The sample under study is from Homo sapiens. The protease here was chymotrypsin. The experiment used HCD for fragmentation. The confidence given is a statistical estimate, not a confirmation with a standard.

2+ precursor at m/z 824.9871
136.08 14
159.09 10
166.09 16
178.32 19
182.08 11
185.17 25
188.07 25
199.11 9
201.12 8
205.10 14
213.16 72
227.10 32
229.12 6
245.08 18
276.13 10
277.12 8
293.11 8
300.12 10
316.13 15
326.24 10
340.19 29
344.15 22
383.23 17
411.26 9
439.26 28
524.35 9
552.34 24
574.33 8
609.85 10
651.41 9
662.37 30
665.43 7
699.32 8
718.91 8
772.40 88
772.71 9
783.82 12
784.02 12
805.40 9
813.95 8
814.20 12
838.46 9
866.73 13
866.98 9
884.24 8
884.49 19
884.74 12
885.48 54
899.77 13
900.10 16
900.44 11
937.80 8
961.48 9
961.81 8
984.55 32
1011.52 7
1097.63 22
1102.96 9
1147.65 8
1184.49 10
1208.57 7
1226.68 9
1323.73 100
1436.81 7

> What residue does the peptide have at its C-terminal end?
S, serine.

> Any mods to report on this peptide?
No, none.

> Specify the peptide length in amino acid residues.
Peptide length = 15 residues.

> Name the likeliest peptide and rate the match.
VIIPELVLPNREVAS
Certainty: confident

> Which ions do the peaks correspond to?
a(2)+ (185.17), PE-CO internal (199.11), EV-CO internal (201.12), b(2)+ (213.16), PE internal (227.10), EV internal (229.12), b(3)+ (326.24), IPE internal (340.19), PELV internal (439.26), a(5)+ (524.35), b(5)+ (552.34), y(12)++ (662.37), b(6)+ (665.43), y(13)++ (718.91), y(7)+ (772.40), y(8)+ (885.48), y(9)+ (984.55), y(10)+ (1097.63), y(11)+ (1226.68), y(12)+ (1323.73), y(13)+ (1436.81)

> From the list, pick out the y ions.
y7, y8, y9, y10, y11, y12 and y13.